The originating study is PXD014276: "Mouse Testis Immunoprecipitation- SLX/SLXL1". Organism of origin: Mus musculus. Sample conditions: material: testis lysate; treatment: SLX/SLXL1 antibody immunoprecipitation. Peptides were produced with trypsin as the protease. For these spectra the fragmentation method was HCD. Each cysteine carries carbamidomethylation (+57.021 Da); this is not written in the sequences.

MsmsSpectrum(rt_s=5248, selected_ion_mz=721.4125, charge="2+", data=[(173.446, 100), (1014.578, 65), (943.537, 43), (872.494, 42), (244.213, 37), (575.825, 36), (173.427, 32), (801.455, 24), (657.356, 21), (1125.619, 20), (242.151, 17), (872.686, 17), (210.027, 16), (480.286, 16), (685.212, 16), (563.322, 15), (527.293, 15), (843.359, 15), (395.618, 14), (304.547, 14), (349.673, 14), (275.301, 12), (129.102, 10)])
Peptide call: VSLQAAAALHGIYK (good, 90%)
Formula: C66H108N18O18; Theoretical neutral mass: 1440.8089 Da; Error: +1.1 ppm; Matched intensity: 36%; Order taken from the database: V1-Q4, A8-H10, G11-K14
Peak labels: 1014.578 -> y(10), 943.537 -> y(9), 872.494 -> y(8), 801.455 -> y(7), 1125.619 -> y(11)-NH3, 480.286 -> y(4), 129.102 -> y(1)-H2O